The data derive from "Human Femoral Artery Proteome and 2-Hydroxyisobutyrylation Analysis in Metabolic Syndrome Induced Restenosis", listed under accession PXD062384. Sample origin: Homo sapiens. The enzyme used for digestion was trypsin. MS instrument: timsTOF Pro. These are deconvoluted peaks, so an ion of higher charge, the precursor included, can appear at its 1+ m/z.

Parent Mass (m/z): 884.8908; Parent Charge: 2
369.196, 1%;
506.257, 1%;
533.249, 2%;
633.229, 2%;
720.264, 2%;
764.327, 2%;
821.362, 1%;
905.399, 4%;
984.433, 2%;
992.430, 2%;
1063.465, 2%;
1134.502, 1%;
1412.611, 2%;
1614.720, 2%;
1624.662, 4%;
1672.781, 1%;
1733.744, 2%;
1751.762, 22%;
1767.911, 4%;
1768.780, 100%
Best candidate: QIDQNWYEGEHHGR
Confidence: 90%
PTMs: none
Molecular formula: C76H105N25O25
Precursor error: -2.4 ppm
Share of listed intensity explained: 70%
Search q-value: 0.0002
Protein: Sorbin and SH3 domain-containing protein 1 (SORBS1, Q9BX66)
Neutral mass: 1767.767 Da
Residues whose order the peaks leave open: Q1-I2, Q4-W6, E8-G9, H12-R14
Interpreted peaks:
369.196, 1% y3;
506.257, 1% y4;
533.249, 2% unknown;
633.229, 2% unknown;
720.264, 2% unknown;
764.327, 2% y12(2+);
821.362, 1% y7;
905.399, 4% unknown;
984.433, 2% y8;
992.430, 2% unknown;
1063.465, 2% unknown;
1134.502, 1% b9;
1412.611, 2% y11;
1614.720, 2% unknown;
1624.662, 4% unknown;
1672.781, 1% unknown;
1733.744, 2% unknown;
1751.762, 22% unknown;
1767.911, 4% unknown;
1768.780, 100% prec